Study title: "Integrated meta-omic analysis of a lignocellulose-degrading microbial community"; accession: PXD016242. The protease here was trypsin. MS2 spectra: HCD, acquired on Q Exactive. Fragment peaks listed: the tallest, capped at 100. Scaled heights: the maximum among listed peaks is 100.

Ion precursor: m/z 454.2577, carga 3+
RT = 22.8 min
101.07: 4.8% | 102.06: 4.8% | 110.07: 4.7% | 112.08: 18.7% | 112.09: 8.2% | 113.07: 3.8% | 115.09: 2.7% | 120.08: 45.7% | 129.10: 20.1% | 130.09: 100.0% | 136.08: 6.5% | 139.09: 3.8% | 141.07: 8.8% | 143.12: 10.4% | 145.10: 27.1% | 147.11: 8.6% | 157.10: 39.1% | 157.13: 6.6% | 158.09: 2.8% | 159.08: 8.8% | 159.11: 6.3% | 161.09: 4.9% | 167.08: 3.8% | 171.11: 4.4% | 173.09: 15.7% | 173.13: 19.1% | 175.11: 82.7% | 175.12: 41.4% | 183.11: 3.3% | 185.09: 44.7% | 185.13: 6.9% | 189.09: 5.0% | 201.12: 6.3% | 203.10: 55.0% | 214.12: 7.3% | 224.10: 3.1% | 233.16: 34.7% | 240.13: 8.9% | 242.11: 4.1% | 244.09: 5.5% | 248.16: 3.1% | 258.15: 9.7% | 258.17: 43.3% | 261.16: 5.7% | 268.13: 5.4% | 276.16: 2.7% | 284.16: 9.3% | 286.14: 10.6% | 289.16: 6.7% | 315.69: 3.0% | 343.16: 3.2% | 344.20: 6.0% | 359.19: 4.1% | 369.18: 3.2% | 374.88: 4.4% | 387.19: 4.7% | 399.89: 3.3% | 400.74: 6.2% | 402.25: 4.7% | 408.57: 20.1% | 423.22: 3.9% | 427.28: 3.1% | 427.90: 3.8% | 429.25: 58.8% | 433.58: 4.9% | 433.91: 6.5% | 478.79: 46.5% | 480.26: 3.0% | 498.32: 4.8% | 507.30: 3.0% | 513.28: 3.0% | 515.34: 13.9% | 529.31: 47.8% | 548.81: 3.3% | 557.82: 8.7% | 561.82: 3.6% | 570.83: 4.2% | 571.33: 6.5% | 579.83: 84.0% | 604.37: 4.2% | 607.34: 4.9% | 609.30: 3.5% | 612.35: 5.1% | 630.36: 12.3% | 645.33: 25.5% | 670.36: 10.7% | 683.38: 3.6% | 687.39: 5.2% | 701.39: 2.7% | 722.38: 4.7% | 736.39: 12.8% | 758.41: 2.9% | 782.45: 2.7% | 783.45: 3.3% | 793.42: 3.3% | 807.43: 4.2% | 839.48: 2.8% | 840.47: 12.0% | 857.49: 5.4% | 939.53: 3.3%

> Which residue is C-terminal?
Arginine, symbol R.

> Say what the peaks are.
175.12 y1; 515.34 y4; 258.17 y4²⁺; 315.69 y5²⁺; 687.39 y6; 344.20 y6²⁺; 400.74 y7²⁺; 857.49 y8; 429.25 y8²⁺; 478.79 y9²⁺; 529.31 y10²⁺; 579.83 y11²⁺; 203.10 b2; 158.09 y1-NH3; 427.28 y3-NH3; 498.32 y4-NH3; 670.36 y6-NH3; 783.45 y7-NH3; 839.48 y8-H2O; 840.47 y8-NH3; 939.53 y9-NH3; 570.83 y11-H2O²⁺; 185.09 b2-H2O; 286.14 b3-H2O; 387.19 b4-H2O; 175.11 a2; 276.16 a3; 129.10 internal-VG-CO; 143.12 internal-GL-CO; 157.10 internal-VG; 157.13 internal-AL-CO; 171.11 internal-GL; 173.13 internal-TV-CO; 183.11 internal-TV-H2O; 185.13 internal-AL; 201.12 internal-TV; 240.13 internal-TVG-H2O; 244.09 internal-GDA; 258.15 internal-TVG; 343.16 internal-GLGD; 359.19 internal-TTVG; 112.09 imm R-NH3

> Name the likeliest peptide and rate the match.
  TTTTVGLGDALRR	99%
Likely co-fragmented peptide: TAEALFEK (2+, m/z 454.74): 147.11 y1; 173.09 b2; 423.22 y3; 607.34 y5; 736.39 y6; 807.43 y7